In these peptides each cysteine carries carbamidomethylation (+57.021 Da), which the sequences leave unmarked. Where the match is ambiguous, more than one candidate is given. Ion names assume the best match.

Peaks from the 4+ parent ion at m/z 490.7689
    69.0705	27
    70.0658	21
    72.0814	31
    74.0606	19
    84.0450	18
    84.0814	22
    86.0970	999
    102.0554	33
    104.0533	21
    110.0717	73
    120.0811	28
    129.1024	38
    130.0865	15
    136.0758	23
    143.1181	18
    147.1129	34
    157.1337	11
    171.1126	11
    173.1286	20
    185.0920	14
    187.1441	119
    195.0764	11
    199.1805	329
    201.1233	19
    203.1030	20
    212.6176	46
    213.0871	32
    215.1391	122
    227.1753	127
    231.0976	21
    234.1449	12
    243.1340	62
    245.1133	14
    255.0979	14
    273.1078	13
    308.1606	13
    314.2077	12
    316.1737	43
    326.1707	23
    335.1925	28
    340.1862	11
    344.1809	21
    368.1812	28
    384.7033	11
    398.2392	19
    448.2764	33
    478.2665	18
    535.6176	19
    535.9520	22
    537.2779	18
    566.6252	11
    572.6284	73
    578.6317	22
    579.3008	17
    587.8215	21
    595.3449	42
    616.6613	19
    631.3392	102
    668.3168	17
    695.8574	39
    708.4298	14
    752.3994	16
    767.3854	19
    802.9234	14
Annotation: 147.1129 -> y1 +K, 74.0606 -> y1^2, 631.3392 -> y6, 316.1737 -> y6^2, 384.7033 -> y7^2 +H, 587.8215 -> y11^2, 695.8574 -> y13^2 +ES, 752.3994 -> y14^2 +I, 802.9234 -> y15^2 +T, 535.6176 -> y15^3, 578.6317 -> y16^3 +E, 227.1753 -> b2 +IL, 129.1024 -> y1-H2O, 130.0865 -> y1-NH3, 579.3008 -> y11-NH3^2, 199.1805 -> a2, 143.1181 -> internal-LG-CO, 171.1126 -> internal-LG, 185.0920 -> internal-TT-H2O, 187.1441 -> internal-TI-CO, 203.1030 -> internal-TT, 213.0871 -> internal-ET-H2O, 215.1391 -> internal-TI, 231.0976 -> internal-ET, 243.1340 -> internal-LE, 326.1707 -> internal-LET-H2O, 344.1809 -> internal-LET, 70.0658 -> immonium P, 72.0814 -> immonium V, 84.0450 -> immonium E-H2O, 84.0814 -> immonium K-NH3, 86.0970 -> immonium L/I, 102.0554 -> immonium E, 110.0717 -> immonium H, 535.9520 -> y15^3 iso1
Interpretation: ILETIESHLGVHPGQTTK
Confidence: 0.90
Runners-up: n/a
PTMs: none
Intensity explained: 80%
Backbone bonds with an ion: 8 of 17
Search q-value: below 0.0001
Protein: NADH dehydrogenase (Ubiquinone) flavoprotein 2 (CNAG_01470, J9VT93)
Location: 147-164
Protein's organism: Cryptococcus neoformans
Neutral mass: 1959.046 Da
Order not fixed by the main ion series: E6-S7, H8-V11, P13-T17

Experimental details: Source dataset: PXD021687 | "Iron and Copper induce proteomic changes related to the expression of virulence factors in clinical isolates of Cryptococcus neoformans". Species: Cryptococcus neoformans VNI. The sample: strain: clinical isolate 2807 (VNI); material: cytoplasmic protein extract of yeast cells; medium: minimal medium. Proteins were proteolysed with trypsin. Acquired on Q Exactive HF.